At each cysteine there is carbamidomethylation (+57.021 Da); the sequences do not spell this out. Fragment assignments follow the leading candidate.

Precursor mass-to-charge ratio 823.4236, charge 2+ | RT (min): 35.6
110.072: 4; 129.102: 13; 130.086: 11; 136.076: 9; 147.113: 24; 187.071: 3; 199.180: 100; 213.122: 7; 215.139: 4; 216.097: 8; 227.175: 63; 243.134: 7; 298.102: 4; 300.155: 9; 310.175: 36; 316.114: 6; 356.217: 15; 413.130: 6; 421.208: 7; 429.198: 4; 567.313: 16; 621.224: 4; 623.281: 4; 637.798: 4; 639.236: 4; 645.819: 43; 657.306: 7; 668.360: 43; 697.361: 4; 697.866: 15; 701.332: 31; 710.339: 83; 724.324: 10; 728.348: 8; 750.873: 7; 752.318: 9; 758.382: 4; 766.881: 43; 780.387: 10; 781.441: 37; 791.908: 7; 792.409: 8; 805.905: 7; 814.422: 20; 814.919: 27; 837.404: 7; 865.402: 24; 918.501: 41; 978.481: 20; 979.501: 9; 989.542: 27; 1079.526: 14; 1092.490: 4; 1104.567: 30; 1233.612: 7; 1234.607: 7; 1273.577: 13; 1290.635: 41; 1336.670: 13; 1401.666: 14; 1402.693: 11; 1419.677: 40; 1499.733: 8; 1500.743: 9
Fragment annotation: 147.113: y1; 567.313: y4; 668.360: y5; 781.441: y6; 918.501: y7; 989.542: y8; 1104.567: y9; 1233.612: y10; 1290.635: y11; 645.819: y11++; 1419.677: y12; 710.339: y12++; 766.881: y13++; 227.175: b2; 356.217: b3; 657.306: b6; 728.348: b7; 865.402: b8; 978.481: b9; 1079.526: b10; 1499.733: b13; 129.102: y1-H2O; 130.086: y1-NH3; 1401.666: y12-H2O; 701.332: y12-H2O++; 199.180: a2; 837.404: a8; 814.422: precursor-H2O++; 187.071: int(EG); 215.139: int(LT); 243.134: int(LE); 298.102: int(EGE-H2O); 300.155: int(LEG); 316.114: int(EGE); 421.208: int(Q[Deamidated]YK); 429.198: int(LEGE); 110.072: imm(H); 136.076: imm(Y); 814.919: precursor-H2O++ iso1; 1234.607: y10 iso1; 1500.743: b13 iso1
Interpretation: LLEGEDAHLTQ[Deamidated]YKK
Posterior probability: 0.80
Runners-up: LLEGEDAHLTQ[Deamidated]KYK [0.15]
These differ by one swap of neighbours.
Neutral mass: 1644.833 Da

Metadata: Sample origin: Homo sapiens. Peptides were generated by digestion with trypsin. Tandem mass spectra were obtained by HCD.